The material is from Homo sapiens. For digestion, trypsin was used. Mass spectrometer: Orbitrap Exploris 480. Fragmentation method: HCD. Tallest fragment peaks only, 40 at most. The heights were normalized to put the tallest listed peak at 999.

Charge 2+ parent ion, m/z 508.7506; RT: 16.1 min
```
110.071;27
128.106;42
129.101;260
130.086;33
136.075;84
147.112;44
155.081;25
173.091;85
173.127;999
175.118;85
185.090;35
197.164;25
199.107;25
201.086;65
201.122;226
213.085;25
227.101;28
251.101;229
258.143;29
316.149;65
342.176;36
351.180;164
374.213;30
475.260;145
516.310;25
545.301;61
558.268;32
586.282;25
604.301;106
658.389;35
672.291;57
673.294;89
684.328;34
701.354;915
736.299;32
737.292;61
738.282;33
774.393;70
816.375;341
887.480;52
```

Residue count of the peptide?
9 residues in total.

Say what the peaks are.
[(175.12, "y1 +R"), (374.21, "y3 +QA"), (475.26, "y4 +T"), (604.30, "y5 +E"), (701.35, "y6 +P"), (351.18, "y6++"), (816.38, "y7 +D"), (201.12, "b2 +TV"), (316.15, "b3 +D"), (684.33, "y6-NH3"), (342.18, "y6-H2O++"), (173.13, "a2"), (185.09, "int(DP-CO)"), (199.11, "int(PE-CO)"), (213.09, "int(DP)"), (227.10, "int(PE)")]

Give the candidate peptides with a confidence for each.
* TVDPETQAR (confidence 0.99)

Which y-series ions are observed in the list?
y1, y3, y4, y5, y6 and y7.